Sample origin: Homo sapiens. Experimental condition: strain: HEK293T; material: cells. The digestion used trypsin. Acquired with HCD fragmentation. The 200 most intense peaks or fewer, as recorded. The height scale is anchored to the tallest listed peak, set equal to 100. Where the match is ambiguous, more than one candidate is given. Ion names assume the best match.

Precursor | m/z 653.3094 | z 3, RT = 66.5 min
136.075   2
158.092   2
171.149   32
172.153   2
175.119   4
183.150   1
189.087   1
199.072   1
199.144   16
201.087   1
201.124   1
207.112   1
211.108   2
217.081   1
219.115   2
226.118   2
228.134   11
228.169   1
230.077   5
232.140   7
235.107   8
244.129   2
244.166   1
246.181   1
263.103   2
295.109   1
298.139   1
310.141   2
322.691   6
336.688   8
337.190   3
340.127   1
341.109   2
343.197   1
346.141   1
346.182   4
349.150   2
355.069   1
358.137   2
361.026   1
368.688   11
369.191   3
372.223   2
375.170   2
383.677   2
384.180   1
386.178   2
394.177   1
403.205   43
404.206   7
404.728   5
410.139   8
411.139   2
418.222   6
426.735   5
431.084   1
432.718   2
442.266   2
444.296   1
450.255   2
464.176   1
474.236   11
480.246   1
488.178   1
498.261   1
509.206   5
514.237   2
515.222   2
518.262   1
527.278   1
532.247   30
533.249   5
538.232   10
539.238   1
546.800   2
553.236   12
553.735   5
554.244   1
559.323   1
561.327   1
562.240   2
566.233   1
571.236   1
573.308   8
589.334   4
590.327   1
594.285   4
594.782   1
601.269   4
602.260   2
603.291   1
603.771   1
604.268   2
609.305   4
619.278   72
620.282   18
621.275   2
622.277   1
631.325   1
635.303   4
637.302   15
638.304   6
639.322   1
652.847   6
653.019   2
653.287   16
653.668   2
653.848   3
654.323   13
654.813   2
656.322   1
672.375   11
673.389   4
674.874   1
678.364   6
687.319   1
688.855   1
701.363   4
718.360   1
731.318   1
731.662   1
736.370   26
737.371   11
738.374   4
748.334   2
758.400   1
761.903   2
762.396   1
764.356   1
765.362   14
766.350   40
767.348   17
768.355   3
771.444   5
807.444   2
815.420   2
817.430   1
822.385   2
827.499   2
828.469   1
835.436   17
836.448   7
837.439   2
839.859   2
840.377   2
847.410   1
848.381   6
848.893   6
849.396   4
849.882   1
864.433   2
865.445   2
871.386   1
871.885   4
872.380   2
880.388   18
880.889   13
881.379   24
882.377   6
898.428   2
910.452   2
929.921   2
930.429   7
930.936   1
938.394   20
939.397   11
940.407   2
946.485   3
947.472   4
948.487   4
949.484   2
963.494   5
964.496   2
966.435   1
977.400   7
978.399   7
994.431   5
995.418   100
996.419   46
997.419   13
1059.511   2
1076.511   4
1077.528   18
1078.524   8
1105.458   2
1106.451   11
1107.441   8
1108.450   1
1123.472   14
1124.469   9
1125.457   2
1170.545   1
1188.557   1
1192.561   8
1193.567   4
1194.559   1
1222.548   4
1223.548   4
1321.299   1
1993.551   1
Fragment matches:
175.119 y1 +R
232.140 y2 +G
346.182 y3 +N
403.205 y4 +G
532.247 y5 +E
619.278 y6 +S
310.141 y6²⁺
766.350 y7 +F
383.677 y7²⁺
881.379 y8 +D
938.394 y9 +G
995.418 y10 +G
1123.472 y11 +Q
562.240 y11²⁺
1222.548 y12 +V
880.388 y16²⁺
929.921 y17²⁺ +V
620.282 y17³⁺
199.144 b2 +VV
442.266 b4 +KD
589.334 b5 +F
736.370 b6 +M[Oxidation]
368.688 b6²⁺
835.436 b7 +V
418.222 b7²⁺
963.494 b8 +Q
1192.561 b11 +GGD
158.092 y1-NH3
386.178 y4-NH3
514.237 y5-H2O
515.222 y5-NH3
601.269 y6-H2O
748.334 y7-H2O
977.400 y10-H2O
1105.458 y11-H2O
1106.451 y11-NH3
553.236 y11-H2O²⁺
871.386 y16-H2O²⁺
672.375 b6-CH4SO
718.360 b6-H2O
771.444 b7-CH4SO
817.430 b7-H2O
171.149 a2
807.444 a7
189.087 internal SE-CO
199.072 internal SE-H2O
207.112 internal FS-CO
217.081 internal SE
228.134 internal VQ
228.169 internal VK
230.077 internal GGD
235.107 internal FS
244.129 internal KD
263.103 internal DF
295.109 internal FM[Oxidation]
343.197 internal VKD
358.137 internal QGGD
375.170 internal M[Oxidation]VQ
394.177 internal FM[Oxidation]V
410.139 internal DFM[Oxidation]
509.206 internal DFM[Oxidation]V
538.232 internal KDFM[Oxidation]
172.153 a2 M+1
369.191 b6²⁺ M+1
384.180 y7²⁺ M+1
404.206 y4 M+1
411.139 internal DFM[Oxidation] M+1
533.249 y5 M+1
539.238 internal KDFM[Oxidation] M+1
553.735 y11-H2O²⁺ M+1
737.371 b6 M+1
738.374 b6 M+2
767.348 y7 M+1
768.355 y7 M+2
880.889 y16²⁺ M+1
882.377 y8 M+1
939.397 y9 M+1
940.407 y9 M+2
964.496 b8 M+1
978.399 y10-H2O M+1
996.419 y10 M+1
997.419 y10 M+2
1124.469 y11 M+1
1193.567 b11 M+1
1223.548 y12 M+1
Candidates:
1. VVKDFM[Oxidation]VQGGDFSEGNGR, firm
Mods: oxidation on M6
Chemical formula: C83H128N24O29S
Monoisotopic mass: 1956.9000 Da
Precursor error: +3.3 ppm
Matched intensity: 71%
Backbone bonds with an ion: 16 of 17
From protein: Peptidyl-prolyl cis-trans isomerase G (PPIG, Q13427)
Residues: 68-85
Protein's organism: Homo sapiens
Observed mass: 1956.906 Da
Order not shown by the fragments: K3-D4